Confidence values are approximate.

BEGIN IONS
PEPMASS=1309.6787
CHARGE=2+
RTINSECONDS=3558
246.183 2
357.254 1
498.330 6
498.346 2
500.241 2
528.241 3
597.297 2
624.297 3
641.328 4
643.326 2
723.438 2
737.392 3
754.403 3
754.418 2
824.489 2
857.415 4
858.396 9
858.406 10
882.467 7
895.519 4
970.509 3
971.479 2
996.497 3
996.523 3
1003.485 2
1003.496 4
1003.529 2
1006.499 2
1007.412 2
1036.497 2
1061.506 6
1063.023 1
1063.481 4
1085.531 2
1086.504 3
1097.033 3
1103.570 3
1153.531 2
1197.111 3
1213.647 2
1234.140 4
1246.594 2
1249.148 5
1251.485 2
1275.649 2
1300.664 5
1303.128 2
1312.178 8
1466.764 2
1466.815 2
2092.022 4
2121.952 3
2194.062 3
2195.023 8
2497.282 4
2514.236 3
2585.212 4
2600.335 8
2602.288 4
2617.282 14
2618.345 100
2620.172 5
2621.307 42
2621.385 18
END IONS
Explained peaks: no assignments
Best candidate: no peptide assigned

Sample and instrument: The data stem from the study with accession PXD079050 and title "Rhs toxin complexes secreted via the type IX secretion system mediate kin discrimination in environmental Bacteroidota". Source species: Chryseobacterium nematophagum. Sample conditions: material: culture supernatant (secreted proteins); genotype: wild type; time: overnight culture; extract: TCA precipitation. Protein cleavage by trypsin. Data were collected on timsTOF HT.